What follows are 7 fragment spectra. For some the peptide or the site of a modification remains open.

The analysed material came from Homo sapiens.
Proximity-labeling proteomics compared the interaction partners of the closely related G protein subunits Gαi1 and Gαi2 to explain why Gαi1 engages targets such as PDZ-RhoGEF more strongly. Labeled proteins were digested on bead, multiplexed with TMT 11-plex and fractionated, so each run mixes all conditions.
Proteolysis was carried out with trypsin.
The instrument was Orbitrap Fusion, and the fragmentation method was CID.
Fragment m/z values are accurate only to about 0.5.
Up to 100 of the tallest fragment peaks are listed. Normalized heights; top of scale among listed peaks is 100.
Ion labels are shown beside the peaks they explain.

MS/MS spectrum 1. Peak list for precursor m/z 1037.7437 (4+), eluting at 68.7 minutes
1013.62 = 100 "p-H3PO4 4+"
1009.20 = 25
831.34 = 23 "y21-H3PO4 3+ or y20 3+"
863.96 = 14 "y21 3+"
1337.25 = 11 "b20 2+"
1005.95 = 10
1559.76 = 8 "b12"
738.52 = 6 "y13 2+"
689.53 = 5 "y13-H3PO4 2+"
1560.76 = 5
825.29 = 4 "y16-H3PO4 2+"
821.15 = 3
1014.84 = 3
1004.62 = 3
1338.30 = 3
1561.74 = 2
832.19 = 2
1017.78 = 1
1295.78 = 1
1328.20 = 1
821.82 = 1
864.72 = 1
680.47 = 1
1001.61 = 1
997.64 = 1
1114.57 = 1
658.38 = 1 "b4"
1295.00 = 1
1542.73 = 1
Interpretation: [TMT6plex]-EVAENQQNQSSDPEEEK[TMT6plex]GSQPPPAAESQSS[Phospho]LRR (prob. 20%); or [TMT6plex]-EVAENQQNQSSDPEEEK[TMT6plex]GSQPPPAAESQS[Phospho]SLRR (prob. 20%); or [TMT6plex]-EVAENQQNQSSDPEEEK[TMT6plex]GSQPPPAAES[Phospho]QSSLRR (prob. 15%); or something unlisted (prob. 45%)
The site of the modification is ambiguous.

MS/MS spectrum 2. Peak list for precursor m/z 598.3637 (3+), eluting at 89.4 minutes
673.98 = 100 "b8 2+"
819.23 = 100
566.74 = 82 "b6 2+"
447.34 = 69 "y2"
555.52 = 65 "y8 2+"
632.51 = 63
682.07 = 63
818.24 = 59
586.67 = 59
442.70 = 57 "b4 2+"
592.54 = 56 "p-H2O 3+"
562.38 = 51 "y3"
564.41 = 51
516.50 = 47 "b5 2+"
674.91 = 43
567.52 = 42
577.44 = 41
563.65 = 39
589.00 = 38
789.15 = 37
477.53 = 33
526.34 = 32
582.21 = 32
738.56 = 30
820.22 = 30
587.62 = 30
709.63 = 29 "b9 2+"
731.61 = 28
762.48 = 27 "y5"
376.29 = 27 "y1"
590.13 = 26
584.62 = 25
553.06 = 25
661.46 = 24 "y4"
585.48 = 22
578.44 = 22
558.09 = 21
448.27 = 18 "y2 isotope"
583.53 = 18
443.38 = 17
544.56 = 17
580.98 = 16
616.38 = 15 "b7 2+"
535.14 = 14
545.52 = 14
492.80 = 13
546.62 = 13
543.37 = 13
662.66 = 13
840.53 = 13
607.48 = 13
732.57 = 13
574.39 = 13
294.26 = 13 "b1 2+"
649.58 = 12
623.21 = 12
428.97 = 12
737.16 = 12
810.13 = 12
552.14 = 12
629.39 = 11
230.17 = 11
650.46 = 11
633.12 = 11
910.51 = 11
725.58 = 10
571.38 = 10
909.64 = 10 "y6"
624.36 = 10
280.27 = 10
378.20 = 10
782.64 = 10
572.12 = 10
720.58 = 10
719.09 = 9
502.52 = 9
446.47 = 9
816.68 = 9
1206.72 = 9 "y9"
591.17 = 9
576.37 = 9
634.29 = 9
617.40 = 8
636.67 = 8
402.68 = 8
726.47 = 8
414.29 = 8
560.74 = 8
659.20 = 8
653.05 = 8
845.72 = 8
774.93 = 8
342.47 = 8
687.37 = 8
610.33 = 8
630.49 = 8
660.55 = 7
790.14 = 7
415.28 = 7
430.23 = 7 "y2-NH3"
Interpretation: [TMT6plex]-K[TMT6plex]PAEFTVDAK[TMT6plex] (prob. 99%)
Theoretical neutral mass: 1792.0703 Da | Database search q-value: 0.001

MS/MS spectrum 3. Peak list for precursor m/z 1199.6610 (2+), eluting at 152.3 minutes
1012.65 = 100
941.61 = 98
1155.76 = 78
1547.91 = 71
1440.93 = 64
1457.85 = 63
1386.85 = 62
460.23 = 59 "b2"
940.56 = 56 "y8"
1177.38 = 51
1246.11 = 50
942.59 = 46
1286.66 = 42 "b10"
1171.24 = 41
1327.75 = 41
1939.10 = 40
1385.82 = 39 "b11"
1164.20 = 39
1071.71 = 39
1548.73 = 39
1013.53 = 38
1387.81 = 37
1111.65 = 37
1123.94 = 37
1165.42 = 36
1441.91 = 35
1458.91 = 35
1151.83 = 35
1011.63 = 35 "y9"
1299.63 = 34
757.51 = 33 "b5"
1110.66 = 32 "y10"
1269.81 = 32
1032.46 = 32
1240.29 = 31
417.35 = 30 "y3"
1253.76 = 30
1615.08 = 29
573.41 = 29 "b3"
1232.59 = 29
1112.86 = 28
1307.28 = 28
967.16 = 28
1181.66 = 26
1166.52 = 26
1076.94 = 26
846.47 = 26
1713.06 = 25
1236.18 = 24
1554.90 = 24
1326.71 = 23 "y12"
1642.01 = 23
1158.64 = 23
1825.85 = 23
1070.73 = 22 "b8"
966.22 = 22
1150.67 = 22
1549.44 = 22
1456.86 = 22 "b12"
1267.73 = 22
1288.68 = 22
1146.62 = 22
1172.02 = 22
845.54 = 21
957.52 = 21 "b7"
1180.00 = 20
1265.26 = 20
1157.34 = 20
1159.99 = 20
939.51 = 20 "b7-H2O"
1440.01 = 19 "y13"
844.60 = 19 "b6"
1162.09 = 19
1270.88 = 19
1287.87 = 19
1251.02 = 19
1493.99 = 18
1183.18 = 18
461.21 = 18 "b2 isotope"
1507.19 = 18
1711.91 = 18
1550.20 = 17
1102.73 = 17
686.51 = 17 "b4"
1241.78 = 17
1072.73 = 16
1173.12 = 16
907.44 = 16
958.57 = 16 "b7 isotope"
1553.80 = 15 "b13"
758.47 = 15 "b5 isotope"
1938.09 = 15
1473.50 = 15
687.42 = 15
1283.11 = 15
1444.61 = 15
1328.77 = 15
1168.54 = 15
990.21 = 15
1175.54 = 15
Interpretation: [TMT6plex]-DDLIASILSEVAPTPLDELR at M+2 (prob. 90%)
Theoretical neutral mass: 2395.3049 Da | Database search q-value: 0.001

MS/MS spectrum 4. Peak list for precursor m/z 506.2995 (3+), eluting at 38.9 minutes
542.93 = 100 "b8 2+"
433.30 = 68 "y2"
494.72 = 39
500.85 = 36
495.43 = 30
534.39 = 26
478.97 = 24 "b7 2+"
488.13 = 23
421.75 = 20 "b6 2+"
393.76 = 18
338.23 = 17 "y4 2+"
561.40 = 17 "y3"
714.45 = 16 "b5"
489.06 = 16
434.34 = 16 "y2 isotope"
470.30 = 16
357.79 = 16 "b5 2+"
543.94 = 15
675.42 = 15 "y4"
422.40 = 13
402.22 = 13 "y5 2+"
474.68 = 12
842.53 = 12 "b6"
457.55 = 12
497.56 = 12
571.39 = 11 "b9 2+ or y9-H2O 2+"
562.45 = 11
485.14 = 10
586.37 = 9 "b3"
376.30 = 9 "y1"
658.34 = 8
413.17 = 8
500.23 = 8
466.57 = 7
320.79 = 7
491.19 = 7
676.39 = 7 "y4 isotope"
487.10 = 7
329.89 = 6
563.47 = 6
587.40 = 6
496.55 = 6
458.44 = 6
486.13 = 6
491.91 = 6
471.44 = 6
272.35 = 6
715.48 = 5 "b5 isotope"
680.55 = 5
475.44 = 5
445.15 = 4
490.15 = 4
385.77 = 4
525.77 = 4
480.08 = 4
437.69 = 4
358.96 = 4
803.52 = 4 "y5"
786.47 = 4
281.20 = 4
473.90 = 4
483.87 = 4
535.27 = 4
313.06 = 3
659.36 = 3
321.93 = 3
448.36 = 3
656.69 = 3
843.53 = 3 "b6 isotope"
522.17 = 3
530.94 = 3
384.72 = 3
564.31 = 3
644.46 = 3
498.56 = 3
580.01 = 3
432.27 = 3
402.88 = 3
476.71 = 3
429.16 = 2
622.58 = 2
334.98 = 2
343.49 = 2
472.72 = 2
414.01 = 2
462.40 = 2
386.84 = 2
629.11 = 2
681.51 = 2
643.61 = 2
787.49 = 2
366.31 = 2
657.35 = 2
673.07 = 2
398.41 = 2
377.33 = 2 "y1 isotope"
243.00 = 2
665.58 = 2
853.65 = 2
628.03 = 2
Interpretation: K[TMT6plex]VEGAQNQGK[TMT6plex] (prob. 95%)
Theoretical neutral mass: 1515.8775 Da | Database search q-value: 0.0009

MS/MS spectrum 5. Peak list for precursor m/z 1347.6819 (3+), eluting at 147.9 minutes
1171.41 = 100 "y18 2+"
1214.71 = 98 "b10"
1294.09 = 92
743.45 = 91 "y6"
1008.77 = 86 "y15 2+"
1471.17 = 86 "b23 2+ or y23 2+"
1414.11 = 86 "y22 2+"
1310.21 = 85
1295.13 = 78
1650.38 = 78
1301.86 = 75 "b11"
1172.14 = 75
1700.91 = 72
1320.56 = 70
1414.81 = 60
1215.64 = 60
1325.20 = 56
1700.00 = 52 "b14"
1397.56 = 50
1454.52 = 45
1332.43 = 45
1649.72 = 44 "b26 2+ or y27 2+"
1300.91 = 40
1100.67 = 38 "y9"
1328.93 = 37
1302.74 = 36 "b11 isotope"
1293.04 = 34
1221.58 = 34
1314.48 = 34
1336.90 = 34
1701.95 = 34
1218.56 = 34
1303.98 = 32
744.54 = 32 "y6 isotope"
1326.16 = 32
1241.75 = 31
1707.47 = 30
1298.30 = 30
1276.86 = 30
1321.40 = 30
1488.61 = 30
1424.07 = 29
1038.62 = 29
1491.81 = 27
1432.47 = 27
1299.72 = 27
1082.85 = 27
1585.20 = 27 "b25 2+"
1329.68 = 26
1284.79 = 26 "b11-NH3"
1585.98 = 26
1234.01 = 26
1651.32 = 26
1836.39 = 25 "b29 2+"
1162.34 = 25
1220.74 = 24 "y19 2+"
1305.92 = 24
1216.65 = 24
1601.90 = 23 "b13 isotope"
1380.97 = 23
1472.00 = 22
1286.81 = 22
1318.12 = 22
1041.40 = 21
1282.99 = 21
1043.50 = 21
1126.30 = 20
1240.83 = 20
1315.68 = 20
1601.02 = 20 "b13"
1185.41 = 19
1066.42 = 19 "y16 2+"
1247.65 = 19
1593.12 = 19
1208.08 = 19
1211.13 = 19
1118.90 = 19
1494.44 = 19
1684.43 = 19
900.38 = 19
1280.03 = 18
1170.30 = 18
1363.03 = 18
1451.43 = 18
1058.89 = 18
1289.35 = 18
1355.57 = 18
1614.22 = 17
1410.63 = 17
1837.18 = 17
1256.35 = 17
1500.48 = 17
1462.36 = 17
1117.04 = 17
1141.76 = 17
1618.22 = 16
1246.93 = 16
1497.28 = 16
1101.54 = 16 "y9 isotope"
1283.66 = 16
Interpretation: [TMT6plex]-VVSLN[Deamidated]GELGDSWIVPLDNLTK[TMT6plex]DDLDEEEDTHL at M+1 (prob. 40%); or something unlisted (prob. 60%)

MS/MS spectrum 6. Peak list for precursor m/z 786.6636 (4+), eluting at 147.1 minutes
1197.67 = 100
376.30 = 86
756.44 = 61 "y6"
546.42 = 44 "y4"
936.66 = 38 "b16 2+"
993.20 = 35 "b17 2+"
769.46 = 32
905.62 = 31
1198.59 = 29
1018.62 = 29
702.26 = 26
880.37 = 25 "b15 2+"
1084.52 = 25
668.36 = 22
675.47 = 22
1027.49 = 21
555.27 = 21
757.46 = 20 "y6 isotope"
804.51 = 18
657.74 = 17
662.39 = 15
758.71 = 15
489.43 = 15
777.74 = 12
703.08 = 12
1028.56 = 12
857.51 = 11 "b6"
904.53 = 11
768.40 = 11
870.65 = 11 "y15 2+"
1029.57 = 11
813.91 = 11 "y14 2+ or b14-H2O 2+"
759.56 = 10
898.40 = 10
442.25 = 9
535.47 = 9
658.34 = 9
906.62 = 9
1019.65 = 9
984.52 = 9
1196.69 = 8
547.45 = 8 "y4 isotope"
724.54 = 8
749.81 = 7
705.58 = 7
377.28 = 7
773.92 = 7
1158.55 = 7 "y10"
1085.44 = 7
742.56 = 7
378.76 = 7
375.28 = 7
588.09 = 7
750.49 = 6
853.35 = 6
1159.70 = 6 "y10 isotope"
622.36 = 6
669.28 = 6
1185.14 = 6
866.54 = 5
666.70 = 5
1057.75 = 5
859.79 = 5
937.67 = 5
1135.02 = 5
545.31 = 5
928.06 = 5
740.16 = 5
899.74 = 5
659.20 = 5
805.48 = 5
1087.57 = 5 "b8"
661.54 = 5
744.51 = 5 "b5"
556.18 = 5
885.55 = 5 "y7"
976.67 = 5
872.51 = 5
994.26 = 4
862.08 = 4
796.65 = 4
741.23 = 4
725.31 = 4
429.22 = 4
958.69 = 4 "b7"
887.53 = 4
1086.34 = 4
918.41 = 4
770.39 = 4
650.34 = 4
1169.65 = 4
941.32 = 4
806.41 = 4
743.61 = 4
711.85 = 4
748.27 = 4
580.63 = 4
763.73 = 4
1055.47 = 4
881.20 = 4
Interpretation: [TMT6plex]-ADLNTITESSAALQNLIEGSEPILEER at M+1 (prob. 99%)
Theoretical neutral mass: 3141.6244 Da | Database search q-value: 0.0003

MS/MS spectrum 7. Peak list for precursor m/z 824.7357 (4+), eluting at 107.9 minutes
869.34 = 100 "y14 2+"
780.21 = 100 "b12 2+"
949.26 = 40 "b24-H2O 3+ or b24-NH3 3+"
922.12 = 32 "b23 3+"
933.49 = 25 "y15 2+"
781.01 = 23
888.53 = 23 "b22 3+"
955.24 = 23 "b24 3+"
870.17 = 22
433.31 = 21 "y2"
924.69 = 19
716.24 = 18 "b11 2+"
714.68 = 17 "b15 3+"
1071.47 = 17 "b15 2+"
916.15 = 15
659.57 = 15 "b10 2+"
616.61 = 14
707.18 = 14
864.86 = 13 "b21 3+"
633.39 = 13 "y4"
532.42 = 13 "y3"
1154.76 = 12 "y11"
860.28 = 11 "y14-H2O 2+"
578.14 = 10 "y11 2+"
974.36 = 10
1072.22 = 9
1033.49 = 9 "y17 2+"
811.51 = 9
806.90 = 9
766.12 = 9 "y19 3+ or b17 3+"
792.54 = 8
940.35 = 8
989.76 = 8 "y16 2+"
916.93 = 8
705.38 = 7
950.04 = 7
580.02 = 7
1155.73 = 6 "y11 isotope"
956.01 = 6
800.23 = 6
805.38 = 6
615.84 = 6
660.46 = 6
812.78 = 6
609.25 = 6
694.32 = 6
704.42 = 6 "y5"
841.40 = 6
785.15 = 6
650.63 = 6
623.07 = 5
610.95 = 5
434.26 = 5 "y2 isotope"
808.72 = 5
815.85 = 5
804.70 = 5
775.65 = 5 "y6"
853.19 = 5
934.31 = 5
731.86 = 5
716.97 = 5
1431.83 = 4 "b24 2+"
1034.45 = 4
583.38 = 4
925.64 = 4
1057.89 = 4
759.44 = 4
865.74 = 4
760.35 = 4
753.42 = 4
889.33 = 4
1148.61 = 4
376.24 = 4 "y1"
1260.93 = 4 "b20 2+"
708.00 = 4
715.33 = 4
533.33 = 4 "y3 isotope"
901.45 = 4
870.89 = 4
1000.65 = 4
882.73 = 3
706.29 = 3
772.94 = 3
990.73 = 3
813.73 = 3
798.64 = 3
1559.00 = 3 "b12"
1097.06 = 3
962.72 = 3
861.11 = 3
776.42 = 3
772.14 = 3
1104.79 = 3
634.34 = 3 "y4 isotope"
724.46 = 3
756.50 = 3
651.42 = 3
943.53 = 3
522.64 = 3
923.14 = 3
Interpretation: [TMT6plex]-RPVSAIFTESIQPQK[TMT6plex]PGPGAAATVGK[TMT6plex] at M+1 (prob. 98%)
Theoretical neutral mass: 3293.9068 Da | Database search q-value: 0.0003